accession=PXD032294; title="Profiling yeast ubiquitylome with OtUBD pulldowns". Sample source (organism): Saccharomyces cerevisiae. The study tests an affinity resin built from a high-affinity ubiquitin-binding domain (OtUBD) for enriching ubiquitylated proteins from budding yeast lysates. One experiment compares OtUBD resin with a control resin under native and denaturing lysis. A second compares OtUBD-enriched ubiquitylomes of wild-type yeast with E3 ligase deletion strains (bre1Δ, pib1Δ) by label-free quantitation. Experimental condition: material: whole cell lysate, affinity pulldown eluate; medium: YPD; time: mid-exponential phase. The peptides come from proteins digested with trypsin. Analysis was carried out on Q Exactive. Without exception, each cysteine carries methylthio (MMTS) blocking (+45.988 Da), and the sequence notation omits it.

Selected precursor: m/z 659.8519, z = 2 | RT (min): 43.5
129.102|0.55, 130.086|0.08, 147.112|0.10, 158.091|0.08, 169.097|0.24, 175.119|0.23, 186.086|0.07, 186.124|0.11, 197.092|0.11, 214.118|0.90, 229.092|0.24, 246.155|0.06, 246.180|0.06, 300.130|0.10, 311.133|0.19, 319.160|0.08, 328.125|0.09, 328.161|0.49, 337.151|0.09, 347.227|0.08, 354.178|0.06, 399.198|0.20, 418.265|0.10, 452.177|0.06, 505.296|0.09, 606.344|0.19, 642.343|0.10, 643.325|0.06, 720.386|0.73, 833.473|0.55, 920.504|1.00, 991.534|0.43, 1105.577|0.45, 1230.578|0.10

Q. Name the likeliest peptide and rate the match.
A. VNNASINTSATVK (99%)

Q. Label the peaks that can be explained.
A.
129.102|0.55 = y1-H2O, 130.086|0.08 = y1-NH3, 147.112|0.10 = y1, 158.091|0.08 = int(NA-CO), 169.097|0.24 = none, 175.119|0.23 = none, 186.086|0.07 = int(NA), 186.124|0.11 = a2, 197.092|0.11 = b2-NH3, 214.118|0.90 = b2, 229.092|0.24 = int(NN), 246.155|0.06 = none, 246.180|0.06 = y2, 300.130|0.10 = int(NNA), 311.133|0.19 = b3-NH3, 319.160|0.08 = none, 328.125|0.09 = none, 328.161|0.49 = b3, 337.151|0.09 = none, 347.227|0.08 = y3, 354.178|0.06 = none, 399.198|0.20 = b4, 418.265|0.10 = y4, 452.177|0.06 = none, 505.296|0.09 = y5, 606.344|0.19 = y6, 642.343|0.10 = none, 643.325|0.06 = none, 720.386|0.73 = y7, 833.473|0.55 = y8, 920.504|1.00 = y9, 991.534|0.43 = y10, 1105.577|0.45 = y11, 1230.578|0.10 = none